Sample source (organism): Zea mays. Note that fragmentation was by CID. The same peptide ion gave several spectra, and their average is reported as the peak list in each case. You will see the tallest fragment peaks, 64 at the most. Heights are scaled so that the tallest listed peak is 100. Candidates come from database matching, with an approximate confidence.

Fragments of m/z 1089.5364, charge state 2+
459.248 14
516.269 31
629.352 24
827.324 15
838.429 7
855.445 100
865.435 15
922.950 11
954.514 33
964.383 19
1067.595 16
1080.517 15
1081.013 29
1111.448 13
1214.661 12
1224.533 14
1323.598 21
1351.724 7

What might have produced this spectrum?
WFDTNYHFIVPELGPNTK
P(correct): 99%

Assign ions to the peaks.
459.248 is y4, 516.269 is y5, 629.352 is y6, 827.324 is b6, 855.445 is y8, 865.435 is y15^2+, 922.950 is y16^2+, 954.514 is y9, 964.383 is b7, 1067.595 is y10, 1080.517 is precursor-H2O^2+, 1081.013 is precursor-NH3^2+, 1111.448 is b8, 1214.661 is y11, 1224.533 is b9, 1323.598 is b10, 1351.724 is y12